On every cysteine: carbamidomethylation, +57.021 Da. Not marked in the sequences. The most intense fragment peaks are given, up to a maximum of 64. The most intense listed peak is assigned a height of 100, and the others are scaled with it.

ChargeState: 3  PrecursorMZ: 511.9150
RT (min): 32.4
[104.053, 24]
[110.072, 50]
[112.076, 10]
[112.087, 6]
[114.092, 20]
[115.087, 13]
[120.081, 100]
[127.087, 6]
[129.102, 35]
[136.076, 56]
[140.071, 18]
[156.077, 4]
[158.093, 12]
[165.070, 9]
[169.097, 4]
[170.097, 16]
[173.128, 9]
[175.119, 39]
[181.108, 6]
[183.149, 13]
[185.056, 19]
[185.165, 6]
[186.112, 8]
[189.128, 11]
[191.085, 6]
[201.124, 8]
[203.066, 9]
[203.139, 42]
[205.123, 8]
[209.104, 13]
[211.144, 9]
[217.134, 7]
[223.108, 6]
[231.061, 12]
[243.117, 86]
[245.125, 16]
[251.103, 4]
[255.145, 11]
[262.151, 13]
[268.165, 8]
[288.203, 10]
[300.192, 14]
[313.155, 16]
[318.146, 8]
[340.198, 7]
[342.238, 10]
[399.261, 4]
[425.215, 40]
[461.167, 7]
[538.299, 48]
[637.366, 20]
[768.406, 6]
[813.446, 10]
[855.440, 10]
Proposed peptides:
1. DDFTSLSMVLYSR [99%]
PTMs: none; Molecular formula: C67H104N16O23S; Calculated monoisotopic mass: 1532.7181 Da; Explained intensity: 47%; Bonds covered: 8 of 12; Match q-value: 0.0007; From protein: Vitamin D-binding protein (GC, F6T0P6); Position in protein: 52-64; Taxon: Equus caballus; Observed mass: 1532.723 Da
Fragment annotation: 175.119 y1; 262.151 y2; 425.215 y3; 538.299 y4; 637.366 y5; 768.406 y6; 855.440 y7; 231.061 b2; 158.093 y1-NH3; 245.125 y2-NH3; 461.167 b4-H2O; 203.066 a2; 173.128 internal-SL-CO; 201.124 internal-SL; 223.108 internal-YS-CO; 251.103 internal-YS; 318.146 internal-SMV; 104.053 imm M; 112.087 imm R-NH3; 120.081 imm F; 136.076 imm Y

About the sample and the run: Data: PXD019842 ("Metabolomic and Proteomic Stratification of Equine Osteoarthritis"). Organism of origin: Equus caballus. Conditions of this sample: material: synovial fluid; extract: ProteoMiner depleted. Enzymatic digestion was performed using trypsin. Acquisition was done on Q Exactive.